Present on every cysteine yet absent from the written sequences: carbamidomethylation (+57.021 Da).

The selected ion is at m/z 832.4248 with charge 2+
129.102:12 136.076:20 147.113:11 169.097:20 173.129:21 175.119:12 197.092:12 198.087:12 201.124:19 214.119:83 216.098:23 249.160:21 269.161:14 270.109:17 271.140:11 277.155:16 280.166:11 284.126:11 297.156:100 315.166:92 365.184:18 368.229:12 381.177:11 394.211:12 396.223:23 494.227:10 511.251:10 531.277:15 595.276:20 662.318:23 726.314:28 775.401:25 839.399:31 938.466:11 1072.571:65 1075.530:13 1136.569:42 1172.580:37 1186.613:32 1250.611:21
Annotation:
129.102 y1-18
147.113 y1
197.092 b2-17
198.087 int NT-18
201.124 y2-17
214.119 b2
216.098 int NT
297.156 b3-18
315.166 b3
365.184 y3
396.223 b4-18
494.227 y4
511.251 b5-17
531.277 y5-64
595.276 y5
662.318 y6-64
726.314 y6
775.401 y7-64
839.399 y7
938.466 y8
1072.571 y10-64
1136.569 y10
1186.613 y11-64
1250.611 y11
Possible peptides:
* VNTVNPTVIMTEM[Oxidation]AK, 99%
Chemical formula: C70H122N18O24S2
Error: +1.8 ppm
Cleavages seen: 11 of 14
Measured neutral mass: 1662.835 Da

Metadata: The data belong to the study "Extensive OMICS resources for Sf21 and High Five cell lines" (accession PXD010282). The study's record names Spodoptera frugiperda and Trichoplusia ni. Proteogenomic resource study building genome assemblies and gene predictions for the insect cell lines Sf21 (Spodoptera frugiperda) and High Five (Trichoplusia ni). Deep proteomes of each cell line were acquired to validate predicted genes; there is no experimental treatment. Conditions of this sample: strain: Sf21; material: cells; extract: tryptic peptides, high pH reversed-phase prefractionated; method: MaxQuant Andromeda peak list, HCD FTMS. The proteins were cleaved with trypsin. Charge deconvolution was applied to those fragments whose charge was readable.